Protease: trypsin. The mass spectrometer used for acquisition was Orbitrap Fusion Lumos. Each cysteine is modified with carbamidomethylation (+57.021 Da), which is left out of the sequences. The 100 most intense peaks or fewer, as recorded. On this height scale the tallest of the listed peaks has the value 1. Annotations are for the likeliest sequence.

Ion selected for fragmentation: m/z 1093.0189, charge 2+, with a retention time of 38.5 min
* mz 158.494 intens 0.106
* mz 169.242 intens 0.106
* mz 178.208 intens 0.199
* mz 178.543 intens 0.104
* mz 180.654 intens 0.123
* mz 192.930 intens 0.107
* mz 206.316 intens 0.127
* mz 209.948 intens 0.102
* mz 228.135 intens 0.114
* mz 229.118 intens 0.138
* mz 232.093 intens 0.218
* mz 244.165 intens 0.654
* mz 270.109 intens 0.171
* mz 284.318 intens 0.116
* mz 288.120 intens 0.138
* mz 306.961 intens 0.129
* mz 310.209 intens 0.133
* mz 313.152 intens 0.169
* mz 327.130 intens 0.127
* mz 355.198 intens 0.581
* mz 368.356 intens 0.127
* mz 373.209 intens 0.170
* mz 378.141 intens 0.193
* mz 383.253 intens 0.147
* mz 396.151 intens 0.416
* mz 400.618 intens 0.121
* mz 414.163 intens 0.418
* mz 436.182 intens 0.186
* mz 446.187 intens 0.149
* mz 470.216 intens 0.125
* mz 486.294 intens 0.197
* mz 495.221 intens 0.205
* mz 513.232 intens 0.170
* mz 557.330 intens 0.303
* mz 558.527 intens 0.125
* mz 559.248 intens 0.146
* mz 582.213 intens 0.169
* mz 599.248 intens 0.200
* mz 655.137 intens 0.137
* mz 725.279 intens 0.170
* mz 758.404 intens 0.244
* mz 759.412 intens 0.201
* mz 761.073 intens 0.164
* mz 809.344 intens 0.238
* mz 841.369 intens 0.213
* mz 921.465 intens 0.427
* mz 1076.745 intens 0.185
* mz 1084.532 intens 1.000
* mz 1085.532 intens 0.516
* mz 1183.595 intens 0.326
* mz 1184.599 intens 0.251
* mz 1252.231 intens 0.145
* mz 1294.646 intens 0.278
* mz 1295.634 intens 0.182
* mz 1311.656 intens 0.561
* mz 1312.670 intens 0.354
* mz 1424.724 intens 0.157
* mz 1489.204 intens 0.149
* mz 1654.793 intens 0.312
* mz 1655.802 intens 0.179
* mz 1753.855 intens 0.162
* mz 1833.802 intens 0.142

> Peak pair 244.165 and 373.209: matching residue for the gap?
Taking the difference yields 129.044, in agreement with glutamate (E), residue mass 129.043.

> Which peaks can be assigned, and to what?
244.165 (y2 +PK) | 373.209 (y3 +E) | 486.294 (y4 +I) | 557.330 (y5 +A) | 758.404 (y7 +SN) | 921.465 (y8 +Y) | 1084.532 (y9 +Y) | 1183.595 (y10 +V) | 1311.656 (y11 +Q) | 1424.724 (y12 +I) | 1654.793 (y14 +DD) | 1753.855 (y15 +V) | 288.120 (b3 +EAS) | 355.198 (y3-H2O) | 1294.646 (y11-NH3) | 270.109 (b3-H2O) | 327.130 (b4-H2O) | 414.163 (b5-H2O) | 513.232 (b6-H2O) | 228.135 (internal-QV) | 229.118 (internal-DI) | 232.093 (internal-SGS) | 436.182 (internal-YSNA) | 759.412 (y7 13C) | 1085.532 (y9 13C) | 1184.599 (y10 13C) | 1312.670 (y11 13C) | 1655.802 (y14 13C)

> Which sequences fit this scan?
EASGSVDDIQVYYSNAIEPK (prob. 99%)

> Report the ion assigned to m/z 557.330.
m/z 557.330: y5, the last 5 residues (AIEPK), charge 1+.